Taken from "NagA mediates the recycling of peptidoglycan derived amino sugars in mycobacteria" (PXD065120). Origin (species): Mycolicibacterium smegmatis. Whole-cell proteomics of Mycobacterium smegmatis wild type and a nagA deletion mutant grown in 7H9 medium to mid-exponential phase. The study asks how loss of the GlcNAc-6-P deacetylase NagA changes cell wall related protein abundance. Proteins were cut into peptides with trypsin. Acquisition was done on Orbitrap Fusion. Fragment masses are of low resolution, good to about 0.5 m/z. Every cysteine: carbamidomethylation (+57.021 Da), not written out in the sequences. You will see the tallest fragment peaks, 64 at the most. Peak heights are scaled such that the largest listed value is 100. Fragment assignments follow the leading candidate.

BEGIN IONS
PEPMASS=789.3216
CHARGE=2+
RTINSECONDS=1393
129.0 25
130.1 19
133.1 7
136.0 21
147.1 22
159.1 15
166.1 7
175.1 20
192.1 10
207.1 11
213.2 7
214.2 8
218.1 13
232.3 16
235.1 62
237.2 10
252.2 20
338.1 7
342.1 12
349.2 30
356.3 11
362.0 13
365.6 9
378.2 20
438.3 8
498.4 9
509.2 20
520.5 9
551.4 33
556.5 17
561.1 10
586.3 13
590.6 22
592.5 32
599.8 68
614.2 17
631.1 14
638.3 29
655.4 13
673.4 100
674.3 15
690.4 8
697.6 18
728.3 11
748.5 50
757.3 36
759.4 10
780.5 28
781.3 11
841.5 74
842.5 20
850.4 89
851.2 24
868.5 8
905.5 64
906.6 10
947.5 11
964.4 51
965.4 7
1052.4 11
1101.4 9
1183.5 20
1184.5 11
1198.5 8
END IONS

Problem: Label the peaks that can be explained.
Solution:
m/z 129.0: y1-H2O+
m/z 147.1: y1+
m/z 218.1: y2+
m/z 237.2: a2+
m/z 362.0: b3-H2O+
m/z 378.2: y3+
m/z 509.2: y4+
m/z 551.4: y9++
m/z 586.3: a5+
m/z 599.8: y10++
m/z 614.2: b5+
m/z 638.3: y5+
m/z 728.3: b6+
m/z 780.5: precursor-H2O++
m/z 850.4: y7+
m/z 851.2: y7+ 13C
m/z 964.4: y8+
m/z 965.4: y8+ 13C
m/z 1052.4: b9-NH3+
m/z 1101.4: y9+
m/z 1183.5: b10-NH3+
m/z 1184.5: b10-NH3+ 13C
m/z 1198.5: y10+

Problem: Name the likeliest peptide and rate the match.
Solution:
1. YTDPHNPDEMCAK | 0.99

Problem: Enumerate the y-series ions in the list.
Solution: y1, y2, y3, y4, y5, y7, y8, y9 and y10.